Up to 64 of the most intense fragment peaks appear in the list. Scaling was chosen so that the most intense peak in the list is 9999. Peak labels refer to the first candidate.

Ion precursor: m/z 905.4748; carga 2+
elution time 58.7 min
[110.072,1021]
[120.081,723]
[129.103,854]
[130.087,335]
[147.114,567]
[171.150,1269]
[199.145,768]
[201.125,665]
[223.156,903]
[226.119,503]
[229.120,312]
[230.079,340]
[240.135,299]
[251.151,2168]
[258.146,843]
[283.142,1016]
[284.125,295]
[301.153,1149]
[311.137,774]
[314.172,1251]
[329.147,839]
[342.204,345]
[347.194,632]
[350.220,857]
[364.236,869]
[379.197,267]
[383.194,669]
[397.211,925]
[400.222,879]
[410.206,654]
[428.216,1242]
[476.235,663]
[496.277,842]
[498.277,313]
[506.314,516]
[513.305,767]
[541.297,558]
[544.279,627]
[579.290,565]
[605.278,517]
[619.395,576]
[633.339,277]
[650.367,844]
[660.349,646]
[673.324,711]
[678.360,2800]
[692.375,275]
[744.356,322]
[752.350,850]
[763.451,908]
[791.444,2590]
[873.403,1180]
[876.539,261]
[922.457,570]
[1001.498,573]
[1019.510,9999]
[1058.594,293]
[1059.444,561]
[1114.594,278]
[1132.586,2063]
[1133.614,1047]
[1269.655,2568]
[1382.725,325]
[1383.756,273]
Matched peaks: y(9) at 1019.510, b(7) at 678.360, b(8) at 791.444, y(11) at 1269.655, int IH at 251.151, y(10) at 1132.586, int VV-CO at 171.150, b(5) at 428.216, a(4) at 301.153, immonium H at 110.072, a(8) at 763.451, int IH-CO at 223.156, a(5) at 400.222, int IHL at 364.236, int VIH at 350.220, y(1)-H2O at 129.103, y(6) at 752.350, a(7) at 650.367, y(2)-H2O at 258.146, b(4) at 329.147, b(4)-H2O at 311.137, int VV at 199.145, a(6) at 513.305, immonium F at 120.081, int PGLFEE at 673.324, y(4) at 476.235, b(5)-H2O at 410.206, b(7)-H2O at 660.349, y(3) at 347.194, int PGLFE at 544.279, y(9)-H2O at 1001.498, y(8) at 922.457, y(1) at 147.114, b(6) at 541.297, y(5) at 605.278, b(3) at 230.079, y(1)-NH3 at 130.087, y(12) at 1382.725, b(11) at 1058.594
Leading candidate: GN(+0.98)GVVIHLPGLFEEAEK (almost certain, 99%)
PTMs: deamidation on N2 | Theoretical neutral mass: 1808.9309 Da | Explained intensity: 77% | Cleavages seen: 12 of 16 | Measured neutral mass: 1808.935 Da

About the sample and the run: This one is from Homo sapiens. The peptide ions were fragmented by HCD.